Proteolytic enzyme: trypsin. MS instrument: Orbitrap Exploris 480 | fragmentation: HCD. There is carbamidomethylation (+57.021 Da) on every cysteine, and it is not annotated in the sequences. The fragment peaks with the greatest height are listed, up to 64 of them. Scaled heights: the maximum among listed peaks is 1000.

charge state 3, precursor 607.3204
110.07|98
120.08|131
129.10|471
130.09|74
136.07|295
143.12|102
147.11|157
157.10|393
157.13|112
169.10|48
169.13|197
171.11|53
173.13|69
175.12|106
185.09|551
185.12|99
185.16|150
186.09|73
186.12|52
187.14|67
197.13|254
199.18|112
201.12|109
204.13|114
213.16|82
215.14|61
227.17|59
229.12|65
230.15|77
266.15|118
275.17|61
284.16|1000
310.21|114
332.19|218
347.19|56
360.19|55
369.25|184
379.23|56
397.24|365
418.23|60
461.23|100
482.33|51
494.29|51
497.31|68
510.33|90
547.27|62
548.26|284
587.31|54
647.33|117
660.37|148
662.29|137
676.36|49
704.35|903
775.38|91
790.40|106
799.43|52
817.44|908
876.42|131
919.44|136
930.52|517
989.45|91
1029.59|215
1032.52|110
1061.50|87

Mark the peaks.
129.10 y(1)-H2O | 130.09 y(1)-NH3 | 136.07 immonium Y | 147.11 y(1) | 230.15 b(2) | 284.16 b(3)-NH3 | 347.19 y(3) | 360.19 internal PVY | 418.23 y(4) | 497.31 b(5) | 547.27 y(5) | 660.37 b(6) | 662.29 y(6) | 775.38 y(7) | 799.43 b(8)-NH3 | 876.42 y(8) | 1061.50 y(10)

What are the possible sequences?
TKAPVYVGQTLDEAAEK
ID confidence: confident
Likely co-fragmented peptide: SPVILGVSEGAGK, charge 2, m/z 607.34; its peaks: 185.09 b(2) | 204.13 y(2) | 275.17 y(3) | 332.19 y(4) | 397.24 b(4) | 461.23 y(5) | 510.33 b(5) | 548.26 y(6) | 647.33 y(7) | 704.35 y(8) | 817.44 y(9) | 930.52 y(10) | 1029.59 y(11)